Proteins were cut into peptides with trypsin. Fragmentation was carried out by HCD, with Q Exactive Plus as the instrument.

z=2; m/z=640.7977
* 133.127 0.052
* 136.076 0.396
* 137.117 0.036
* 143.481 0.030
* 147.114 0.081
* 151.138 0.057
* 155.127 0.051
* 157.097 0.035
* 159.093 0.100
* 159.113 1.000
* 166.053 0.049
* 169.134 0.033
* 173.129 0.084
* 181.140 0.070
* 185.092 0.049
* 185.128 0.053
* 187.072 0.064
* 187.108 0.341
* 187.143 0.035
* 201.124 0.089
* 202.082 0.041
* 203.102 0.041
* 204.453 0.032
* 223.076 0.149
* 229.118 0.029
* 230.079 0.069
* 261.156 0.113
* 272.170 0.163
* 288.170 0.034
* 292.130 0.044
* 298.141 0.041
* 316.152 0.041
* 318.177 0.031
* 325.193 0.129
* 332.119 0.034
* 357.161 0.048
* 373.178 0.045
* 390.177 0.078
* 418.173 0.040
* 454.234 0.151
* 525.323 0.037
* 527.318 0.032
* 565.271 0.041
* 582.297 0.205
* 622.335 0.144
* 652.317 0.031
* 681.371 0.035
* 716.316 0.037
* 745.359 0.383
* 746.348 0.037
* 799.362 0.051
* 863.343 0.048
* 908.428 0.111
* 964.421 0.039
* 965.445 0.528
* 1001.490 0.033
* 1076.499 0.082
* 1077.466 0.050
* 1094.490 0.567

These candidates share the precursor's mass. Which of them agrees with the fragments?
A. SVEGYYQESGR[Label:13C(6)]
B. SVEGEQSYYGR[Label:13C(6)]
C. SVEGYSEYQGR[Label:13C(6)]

Final answer: A, SVEGYYQESGR[Label:13C(6)]. Ion matches (b and y): 11 for A, 7 for B and 8 for C.

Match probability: 99%
Fragment assignments: y1 = 181.140, y3 = 325.193, y4 = 454.234, y5 = 582.297, y6 = 745.359, y7 = 908.428, y8 = 965.445, y9 = 1094.490, b2 = 187.108, b3 = 316.152, b4 = 373.178, y5-NH3 = 565.271, y9-NH3 = 1077.466, b3-H2O = 298.141, a2 = 159.113, EG internal = 187.072, VE-CO internal = 201.124, VE internal = 229.118, YQ internal = 292.130, Y immonium = 136.076